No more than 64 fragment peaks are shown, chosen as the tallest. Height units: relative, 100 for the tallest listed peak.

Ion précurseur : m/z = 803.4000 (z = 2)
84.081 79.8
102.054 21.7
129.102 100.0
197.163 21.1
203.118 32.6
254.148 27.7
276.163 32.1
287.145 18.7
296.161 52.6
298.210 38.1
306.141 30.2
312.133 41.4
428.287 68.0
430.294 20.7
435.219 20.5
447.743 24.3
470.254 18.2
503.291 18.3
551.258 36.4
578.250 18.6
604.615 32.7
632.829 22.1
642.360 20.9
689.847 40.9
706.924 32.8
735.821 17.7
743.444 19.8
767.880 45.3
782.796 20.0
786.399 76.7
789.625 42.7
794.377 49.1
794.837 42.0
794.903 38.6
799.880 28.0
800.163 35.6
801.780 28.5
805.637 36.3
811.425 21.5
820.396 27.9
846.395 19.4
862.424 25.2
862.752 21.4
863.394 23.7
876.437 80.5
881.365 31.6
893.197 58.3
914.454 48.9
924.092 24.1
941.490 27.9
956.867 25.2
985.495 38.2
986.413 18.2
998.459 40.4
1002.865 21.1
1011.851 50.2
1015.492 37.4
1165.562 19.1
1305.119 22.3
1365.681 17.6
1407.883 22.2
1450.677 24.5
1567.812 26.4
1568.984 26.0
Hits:
1) LASYWAQPQDALSR (highly likely)
Precursor error: -5.8 ppm | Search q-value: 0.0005 | Protein match: Acylglycerol kinase, mitochondrial (AGK, F7DU11) | Location: 307-320 | Organism: Equus caballus | Precursor neutral mass: 1604.785 Da
Ion assignments:
84.081 79.8 <unknown>
102.054 21.7 <unknown>
129.102 100.0 <unknown>
197.163 21.1 <unknown>
203.118 32.6 <unknown>
254.148 27.7 <b3-H2O>
276.163 32.1 <unknown>
287.145 18.7 <unknown>
296.161 52.6 <unknown>
298.210 38.1 <unknown>
306.141 30.2 <unknown>
312.133 41.4 <unknown>
428.287 68.0 <unknown>
430.294 20.7 <unknown>
435.219 20.5 <b4>
447.743 24.3 <unknown>
470.254 18.2 <unknown>
503.291 18.3 <unknown>
551.258 36.4 <unknown>
578.250 18.6 <unknown>
604.615 32.7 <unknown>
632.829 22.1 <unknown>
642.360 20.9 <unknown>
689.847 40.9 <unknown>
706.924 32.8 <unknown>
735.821 17.7 <unknown>
743.444 19.8 <unknown>
767.880 45.3 <unknown>
782.796 20.0 <unknown>
786.399 76.7 <y7>
789.625 42.7 <unknown>
794.377 49.1 <unknown>
794.837 42.0 <unknown>
794.903 38.6 <unknown>
799.880 28.0 <unknown>
800.163 35.6 <unknown>
801.780 28.5 <unknown>
805.637 36.3 <unknown>
811.425 21.5 <unknown>
820.396 27.9 <b7>
846.395 19.4 <unknown>
862.424 25.2 <unknown>
862.752 21.4 <unknown>
863.394 23.7 <unknown>
876.437 80.5 <unknown>
881.365 31.6 <unknown>
893.197 58.3 <unknown>
914.454 48.9 <y8>
924.092 24.1 <unknown>
941.490 27.9 <unknown>
956.867 25.2 <unknown>
985.495 38.2 <y9>
986.413 18.2 <unknown>
998.459 40.4 <unknown>
1002.865 21.1 <unknown>
1011.851 50.2 <unknown>
1015.492 37.4 <unknown>
1165.562 19.1 <unknown>
1305.119 22.3 <unknown>
1365.681 17.6 <unknown>
1407.883 22.2 <unknown>
1450.677 24.5 <unknown>
1567.812 26.4 <unknown>
1568.984 26.0 <unknown>

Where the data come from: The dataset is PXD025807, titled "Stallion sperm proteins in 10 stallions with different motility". The origin of the sample is Equus caballus. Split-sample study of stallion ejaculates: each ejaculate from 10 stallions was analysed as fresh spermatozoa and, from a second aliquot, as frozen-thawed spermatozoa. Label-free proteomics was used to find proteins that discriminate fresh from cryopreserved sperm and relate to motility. Sample conditions: material: spermatozoa; method: reversed-phase UHPLC, positive ESI, Q-TOF, auto MS/MS, label-free. The protease here was trypsin. For these spectra the fragmentation method was CID.